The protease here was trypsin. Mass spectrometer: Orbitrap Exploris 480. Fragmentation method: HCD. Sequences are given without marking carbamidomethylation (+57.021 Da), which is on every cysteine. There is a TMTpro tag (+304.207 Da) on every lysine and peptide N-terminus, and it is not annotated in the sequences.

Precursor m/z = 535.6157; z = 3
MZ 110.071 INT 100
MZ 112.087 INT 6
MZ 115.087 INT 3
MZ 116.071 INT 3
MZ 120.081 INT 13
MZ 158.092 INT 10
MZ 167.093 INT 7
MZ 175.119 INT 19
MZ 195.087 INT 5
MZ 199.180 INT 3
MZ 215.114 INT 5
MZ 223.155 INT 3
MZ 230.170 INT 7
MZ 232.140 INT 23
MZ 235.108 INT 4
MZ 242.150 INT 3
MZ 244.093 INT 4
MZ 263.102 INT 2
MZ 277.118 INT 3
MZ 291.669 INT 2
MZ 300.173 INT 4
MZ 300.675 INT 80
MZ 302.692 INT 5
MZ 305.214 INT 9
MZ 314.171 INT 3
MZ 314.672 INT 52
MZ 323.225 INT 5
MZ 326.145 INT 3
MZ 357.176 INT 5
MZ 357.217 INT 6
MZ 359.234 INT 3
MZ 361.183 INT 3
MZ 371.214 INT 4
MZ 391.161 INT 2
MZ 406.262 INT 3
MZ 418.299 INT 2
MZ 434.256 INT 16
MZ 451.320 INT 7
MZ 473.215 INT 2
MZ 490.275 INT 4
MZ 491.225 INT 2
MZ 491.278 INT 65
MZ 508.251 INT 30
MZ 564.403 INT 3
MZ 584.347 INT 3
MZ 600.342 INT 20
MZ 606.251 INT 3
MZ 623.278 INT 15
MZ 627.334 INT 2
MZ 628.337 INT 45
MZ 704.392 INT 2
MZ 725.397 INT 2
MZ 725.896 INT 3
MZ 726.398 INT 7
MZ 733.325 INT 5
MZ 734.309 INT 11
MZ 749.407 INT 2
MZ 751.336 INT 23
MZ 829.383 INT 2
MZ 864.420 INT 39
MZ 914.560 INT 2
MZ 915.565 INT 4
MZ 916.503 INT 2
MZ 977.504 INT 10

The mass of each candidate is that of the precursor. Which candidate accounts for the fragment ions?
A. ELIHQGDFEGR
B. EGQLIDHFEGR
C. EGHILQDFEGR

C

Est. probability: 99%
Identified fragments:
* 175.12 = y1+ +R
* 232.14 = y2+ +G
* 361.18 = y3+ +E
* 508.25 = y4+ +F
* 623.28 = y5+ +D
* 751.34 = y6+ +Q
* 864.42 = y7+ +L
* 977.50 = y8+ +I
* 434.26 = b1+ +E
* 491.28 = b2+ +G
* 628.34 = b3+ +H
* 314.67 = b3++
* 371.21 = b4++ +I
* 158.09 = y1-NH3+
* 215.11 = y2-NH3+
* 491.23 = y4-NH3+
* 606.25 = y5-NH3+
* 733.33 = y6-H2O+
* 734.31 = y6-NH3+
* 406.26 = a1+
* 600.34 = a3+
* 167.09 = int(GH-CO)
* 195.09 = int(GH)
* 235.11 = int(DF-CO)
* 242.15 = int(LQ)
* 244.09 = int(QD)
* 263.10 = int(DF)
* 277.12 = int(FE)
* 357.18 = int(LQD)
* 391.16 = int(QDF)
* 110.07 = imm(H)
* 112.09 = imm(R-NH3)
* 120.08 = imm(F)
* 305.21 = tag ion